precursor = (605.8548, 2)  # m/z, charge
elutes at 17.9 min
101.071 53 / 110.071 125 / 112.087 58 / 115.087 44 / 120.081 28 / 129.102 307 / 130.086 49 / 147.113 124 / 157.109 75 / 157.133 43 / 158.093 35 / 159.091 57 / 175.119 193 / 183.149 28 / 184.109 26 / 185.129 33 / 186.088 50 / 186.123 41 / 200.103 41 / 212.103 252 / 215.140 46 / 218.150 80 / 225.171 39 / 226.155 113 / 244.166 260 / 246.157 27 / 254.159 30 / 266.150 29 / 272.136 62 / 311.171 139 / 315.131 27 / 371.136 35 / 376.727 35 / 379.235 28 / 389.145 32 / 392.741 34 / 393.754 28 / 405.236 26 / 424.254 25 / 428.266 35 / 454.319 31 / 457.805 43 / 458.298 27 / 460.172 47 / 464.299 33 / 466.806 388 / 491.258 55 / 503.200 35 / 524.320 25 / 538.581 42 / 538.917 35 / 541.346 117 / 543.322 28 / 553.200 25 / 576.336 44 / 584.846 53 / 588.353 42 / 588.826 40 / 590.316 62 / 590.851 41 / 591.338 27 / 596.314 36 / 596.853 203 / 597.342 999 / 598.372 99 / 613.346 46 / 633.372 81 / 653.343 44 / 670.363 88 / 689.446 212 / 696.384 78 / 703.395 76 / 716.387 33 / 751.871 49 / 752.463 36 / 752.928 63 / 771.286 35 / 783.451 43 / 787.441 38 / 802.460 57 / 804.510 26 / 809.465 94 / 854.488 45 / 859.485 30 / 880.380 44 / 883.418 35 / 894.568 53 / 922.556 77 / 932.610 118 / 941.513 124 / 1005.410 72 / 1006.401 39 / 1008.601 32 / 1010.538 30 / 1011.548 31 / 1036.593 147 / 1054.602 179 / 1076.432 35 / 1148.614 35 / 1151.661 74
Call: RLSALGPGGLNR
Chance of being right: 99%
Precursor error: +0.7 ppm; Taxon: Akkermansia muciniphila; Neutral mass: 1209.695 Da
Ions assigned: 175.119 y1 +R, 613.346 y6, 670.363 y7 +G, 783.451 y8 +L, 854.488 y9 +A, 941.513 y10 +S, 1054.602 y11 +L, 428.266 b4, 541.346 b5 +L, 598.372 b6 +G, 376.727 b8^2 +PG, 809.465 b9 +G, 405.236 b9^2, 922.556 b10 +L, 1036.593 b11 +N, 157.109 y1-H2O, 158.093 y1-NH3, 272.136 y2-NH3, 596.314 y6-NH3, 653.343 y7-NH3, 524.320 b5-NH3, 1008.601 a11, 596.853 precursor-H2O^2, 597.342 precursor-NH3^2, 212.103 GPG internal, 112.087 Imm-R-NH3

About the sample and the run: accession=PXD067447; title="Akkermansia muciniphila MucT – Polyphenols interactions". Sample origin: Akkermansia muciniphila ATCC BAA-835. Conditions of this sample: strain: MucT (ATCC BAA-835); material: cells; medium: basal medium; treatment: vehicle control; time: 21 h. Digest: trypsin. Fragmentation by HCD; spectra measured on Orbitrap Exploris 480.